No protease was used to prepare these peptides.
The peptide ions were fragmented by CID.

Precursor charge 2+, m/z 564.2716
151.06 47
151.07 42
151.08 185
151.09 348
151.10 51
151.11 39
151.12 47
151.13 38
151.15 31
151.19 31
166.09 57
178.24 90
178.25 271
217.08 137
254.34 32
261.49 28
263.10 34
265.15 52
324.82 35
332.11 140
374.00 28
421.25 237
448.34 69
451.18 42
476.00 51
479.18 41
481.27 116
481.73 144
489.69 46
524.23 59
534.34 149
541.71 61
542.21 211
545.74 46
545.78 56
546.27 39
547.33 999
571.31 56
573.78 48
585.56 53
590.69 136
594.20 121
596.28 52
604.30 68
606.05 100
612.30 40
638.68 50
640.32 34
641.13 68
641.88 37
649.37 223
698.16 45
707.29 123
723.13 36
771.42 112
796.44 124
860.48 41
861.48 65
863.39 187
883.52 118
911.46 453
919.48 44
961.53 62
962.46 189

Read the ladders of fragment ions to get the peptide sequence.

The precursor sits at m/z 564.2716 with charge 2+, so the neutral mass is 1126.529 Da.

The y-ion series, read from the C-terminus, with a start of 19.018 (water plus a proton):
y1 166.09: +147.07 = F
y2 265.15: +99.06 = V
y3 421.25: +156.10 = R
y4 534.34: +113.09 = L/I
y5 649.37: +115.03 = D
y6 796.44: +147.07 = F
y7 911.46: +115.02 = D
From: last y ion; to: whole peptide (MH+); difference: 216.08 = tentatively C + L/I, or D + T, or E + S, order unknown

In the b series, reading runs from the N-terminus and begins at a proton (1.007):
b2 217.08: +216.07 = tentatively D + T, or E + S, order unknown
b3 332.11: +115.03 = D
b4 479.18: +147.07 = F
b5 594.20: +115.02 = D
b6 707.29: +113.09 = L/I
b7 863.39: +156.10 = R
b8 962.46: +99.07 = V
Step from the final b ion to the whole peptide (MH+ - H2O): 147.07 = F

These steps get as far as [gap 216.07]DFDLRVF, leaving the gaps open. L = Leu or Ile.

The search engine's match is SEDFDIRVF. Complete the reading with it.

216.07: SE, 216.075 by calculation
The whole peptide comes to 1126.529 Da, against 1126.529 measured.

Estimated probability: 99%
Interpreted peaks: 166.09 [y1], 265.15 [y2], 421.25 [y3], 534.34 [y4], 649.37 [y5], 796.44 [y6], 911.46 [y7], 217.08 [b2], 332.11 [b3], 479.18 [b4], 594.20 [b5], 707.29 [b6], 863.39 [b7], 962.46 [b8], 481.73 [b8²⁺], 451.18 [a4]